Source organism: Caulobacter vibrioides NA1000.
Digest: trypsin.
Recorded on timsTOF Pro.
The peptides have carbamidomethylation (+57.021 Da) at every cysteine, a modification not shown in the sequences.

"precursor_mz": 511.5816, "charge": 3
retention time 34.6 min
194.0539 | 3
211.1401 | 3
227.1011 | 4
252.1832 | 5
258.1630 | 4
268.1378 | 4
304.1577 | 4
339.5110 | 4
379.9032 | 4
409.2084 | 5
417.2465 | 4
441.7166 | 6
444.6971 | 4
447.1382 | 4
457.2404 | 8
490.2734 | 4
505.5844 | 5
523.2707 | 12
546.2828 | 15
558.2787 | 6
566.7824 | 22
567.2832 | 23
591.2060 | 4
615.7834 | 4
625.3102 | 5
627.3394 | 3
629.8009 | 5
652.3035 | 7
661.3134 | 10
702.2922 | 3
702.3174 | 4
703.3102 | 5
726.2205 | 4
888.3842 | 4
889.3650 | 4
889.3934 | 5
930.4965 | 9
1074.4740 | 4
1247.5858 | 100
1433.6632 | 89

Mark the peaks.
304.1577 y2 +ER, 417.2465 y3 +I, 546.2828 y4 +E, 661.3134 y5 +D, 930.4965 y7 +RI, 523.2707 y8 2+ +D, 566.7824 y9 2+ +S, 1247.5858 y10 +D, 1433.6632 y11 +W, 457.2404 y7-NH3 2+, 558.2787 y9-NH3 2+, 615.7834 y10-NH3 2+, 258.1630 a2, 505.5844 precursor-H2O 3+, 567.2832 y9 2+ isotope

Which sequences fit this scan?
- VWDSDRIDEIER, probability 99%

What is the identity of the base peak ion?
m/z 1247.5858 corresponds to y10, i.e. the last 10 residues (DSDRIDEIER), charge 1+.

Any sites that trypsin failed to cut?
1 left uncut: after R6.